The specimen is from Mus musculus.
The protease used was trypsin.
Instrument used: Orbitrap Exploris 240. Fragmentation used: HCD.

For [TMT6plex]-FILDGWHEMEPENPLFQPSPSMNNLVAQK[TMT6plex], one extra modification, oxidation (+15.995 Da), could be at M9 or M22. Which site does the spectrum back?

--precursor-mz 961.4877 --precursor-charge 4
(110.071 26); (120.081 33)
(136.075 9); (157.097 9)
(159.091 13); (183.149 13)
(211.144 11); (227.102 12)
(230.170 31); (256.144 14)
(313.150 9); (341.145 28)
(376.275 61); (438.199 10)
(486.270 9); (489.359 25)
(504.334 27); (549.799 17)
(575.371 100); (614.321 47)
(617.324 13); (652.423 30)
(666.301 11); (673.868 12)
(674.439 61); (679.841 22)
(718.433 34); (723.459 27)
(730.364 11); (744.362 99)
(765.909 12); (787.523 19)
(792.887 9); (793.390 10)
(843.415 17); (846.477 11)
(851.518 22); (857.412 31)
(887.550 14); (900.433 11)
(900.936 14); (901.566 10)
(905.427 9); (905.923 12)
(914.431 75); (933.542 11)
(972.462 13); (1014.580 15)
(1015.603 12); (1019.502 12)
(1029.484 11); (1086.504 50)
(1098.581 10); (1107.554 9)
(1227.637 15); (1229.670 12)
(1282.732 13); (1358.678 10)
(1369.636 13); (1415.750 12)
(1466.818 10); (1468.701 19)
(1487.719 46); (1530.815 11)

With the modification on M22 there is a fit to b10²⁺ at 744.362, b13²⁺ at 914.431 and b10 at 1487.719; with it on M9 there is not. The residue carrying it is M22: [TMT6plex]-FILDGWHEMEPENPLFQPSPSM[Oxidation]NNLVAQK[TMT6plex].

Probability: 0.99
Peak assignments:
y1 376.275
y2 504.334
y3 575.371
y4 674.439
y5 787.523
y6 901.566
y7 1015.603
y10²⁺ 673.868
y12 1530.815
y12²⁺ 765.909
b4 718.433
b7²⁺ 549.799
b8 1227.637
b8²⁺ 614.321
b9 1358.678
b9²⁺ 679.841
b10 1487.719
b10²⁺ 744.362
b11²⁺ 792.887
b12²⁺ 857.412
b13²⁺ 914.431
b15²⁺ 1019.502
y10-CH4SO 1282.732
y11-H2O 1415.750
y12-CH4SO 1466.818
b13-H2O²⁺ 905.427
b13-NH3²⁺ 905.923
int. PL-CO 183.149
int. PL 211.144
int. EP 227.102
int. QPS 313.150
int. PEN 341.145
int. PENP 438.199
int. PLFQ 486.270
immonium H 110.071
immonium F 120.081
immonium W 159.091
whole tag 230.170
b11²⁺+i 793.390